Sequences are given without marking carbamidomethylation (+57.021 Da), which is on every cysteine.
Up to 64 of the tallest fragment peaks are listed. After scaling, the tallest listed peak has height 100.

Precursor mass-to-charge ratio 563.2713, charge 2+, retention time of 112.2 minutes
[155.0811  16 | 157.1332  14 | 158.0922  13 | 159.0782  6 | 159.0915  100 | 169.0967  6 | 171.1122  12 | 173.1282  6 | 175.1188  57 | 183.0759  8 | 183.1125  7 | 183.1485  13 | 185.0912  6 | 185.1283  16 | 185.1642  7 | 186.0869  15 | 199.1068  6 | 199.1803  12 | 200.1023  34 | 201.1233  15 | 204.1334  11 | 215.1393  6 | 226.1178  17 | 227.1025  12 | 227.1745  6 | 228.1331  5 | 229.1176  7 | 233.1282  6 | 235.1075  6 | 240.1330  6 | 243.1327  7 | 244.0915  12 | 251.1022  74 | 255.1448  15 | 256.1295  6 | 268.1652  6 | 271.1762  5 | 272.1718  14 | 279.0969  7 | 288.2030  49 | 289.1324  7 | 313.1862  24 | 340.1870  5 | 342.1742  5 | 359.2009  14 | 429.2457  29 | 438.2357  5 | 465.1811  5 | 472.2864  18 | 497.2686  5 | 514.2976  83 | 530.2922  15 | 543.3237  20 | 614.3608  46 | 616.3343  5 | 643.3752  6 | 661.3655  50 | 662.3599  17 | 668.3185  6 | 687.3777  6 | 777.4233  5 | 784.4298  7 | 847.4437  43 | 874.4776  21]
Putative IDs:
#1 DYWFPEIR (very strong)
Calculated mass: 1124.5291 Da | Precursor mass error: -0.9 ppm | Share of listed intensity explained: 48% | Source protein: Ferric iron ABC transporter, permease protein (SPO3288, Q5LNC4) | Organism: Ruegeria pomeroyi | Neutral mass: 1124.528 Da | Order not fixed by the main ion series: D1-Y2, P5-E6
Interpreted peaks: 158.0922: y1-NH3, 159.0915: immonium W, 175.1188: y1, 199.1068: internal-PE-CO, 215.1393: internal-EI-CO, 227.1025: internal-PE, 243.1327: internal-EI, 251.1022: a2, 271.1762: y2-NH3, 279.0969: b2, 288.2030: y2, 340.1870: internal-PEI, 465.1811: b3, 497.2686: y4-NH3, 514.2976: y4, 661.3655: y5, 847.4437: y6

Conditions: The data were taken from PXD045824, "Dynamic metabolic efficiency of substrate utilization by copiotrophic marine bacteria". Species listed for the study: Alteromonas macleodii and Ruegeria pomeroyi DSS-3. The sample: strain: DSS-3; material: cells; medium: acetate. The proteins were cleaved with trypsin. Mass spectrometer used: Orbitrap Fusion.